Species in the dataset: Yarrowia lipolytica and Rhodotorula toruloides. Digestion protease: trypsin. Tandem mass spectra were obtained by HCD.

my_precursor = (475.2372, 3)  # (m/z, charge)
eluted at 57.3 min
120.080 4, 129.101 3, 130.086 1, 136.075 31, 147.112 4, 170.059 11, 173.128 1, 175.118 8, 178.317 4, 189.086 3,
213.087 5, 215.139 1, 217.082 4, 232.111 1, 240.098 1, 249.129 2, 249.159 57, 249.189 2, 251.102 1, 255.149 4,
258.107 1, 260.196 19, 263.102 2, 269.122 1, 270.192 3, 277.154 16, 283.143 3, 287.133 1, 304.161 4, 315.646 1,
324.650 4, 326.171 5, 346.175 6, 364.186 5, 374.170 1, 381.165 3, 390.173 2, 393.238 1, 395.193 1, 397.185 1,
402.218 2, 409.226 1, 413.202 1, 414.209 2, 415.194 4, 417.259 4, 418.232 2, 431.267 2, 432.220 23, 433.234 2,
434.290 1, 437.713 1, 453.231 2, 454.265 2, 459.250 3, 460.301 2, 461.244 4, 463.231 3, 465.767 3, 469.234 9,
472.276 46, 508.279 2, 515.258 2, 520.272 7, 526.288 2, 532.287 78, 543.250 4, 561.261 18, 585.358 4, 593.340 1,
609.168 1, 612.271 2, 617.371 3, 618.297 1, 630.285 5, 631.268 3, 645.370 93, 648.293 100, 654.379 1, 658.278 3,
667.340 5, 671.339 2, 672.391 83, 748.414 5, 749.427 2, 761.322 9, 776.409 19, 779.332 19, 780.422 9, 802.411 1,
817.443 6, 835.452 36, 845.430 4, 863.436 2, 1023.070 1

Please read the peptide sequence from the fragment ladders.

The precursor is at m/z 475.2372, its charge is 3+, and its neutral mass is 1422.690 Da.

y series (read from the C-terminus; start 19.018, water plus a proton):
y1 175.118: +156.100 = R
y2 304.161: +129.043 = E
y3 432.220: +128.059 = Q
y4 561.261: +129.041 = E
y5 648.293: +87.032 = S
y6 779.332: +131.039 = M
What remains between the final y ion and the whole peptide (MH+)? 644.37 = residues left unassigned

b ions, from the N-terminus, starting at a proton (1.007):
b2 270.192: +269.185 = possibly L/I + R
b3 417.259: +147.067 = F
b4 532.287: +115.028 = D
b5 645.370: +113.083 = L/I
b6 776.409: +131.039 = M
b7 863.436: +87.027 = S

Partial sequence: {269.185}FDLMSEQER. Read L as L or I.

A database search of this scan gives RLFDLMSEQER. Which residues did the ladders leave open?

269.185 Da is RL, whose residues add up to 269.185.
The whole peptide comes to 1422.693 Da, against 1422.690 measured.

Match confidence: 99%
Peak identities: y1 +R = 175.118, y2 +E = 304.161, y3 +Q = 432.220, y4 +E = 561.261, y5 +S = 648.293, y5^2 = 324.650, y6 +M = 779.332, y6^2 = 390.173, b2 +RL = 270.192, b3 +F = 417.259, b4 +D = 532.287, b5 +L = 645.370, b6 +M = 776.409, b7 +S = 863.436, y2-NH3 = 287.133, y3-H2O = 414.209, y3-NH3 = 415.194, y4-H2O = 543.250, y5-H2O = 630.285, y5-NH3 = 631.268, y5-H2O^2 = 315.646, y6-H2O = 761.322, y6-H2O^2 = 381.165, b4-NH3 = 515.258, b7-H2O = 845.430, a5 = 617.371, a6 = 748.414, a7 = 835.452, parent-H2O^3 = 469.234, SE-CO internal = 189.086, SE internal = 217.082, EQ-H2O internal = 240.098, EQ internal = 258.107, FD internal = 263.102, immonium F = 120.080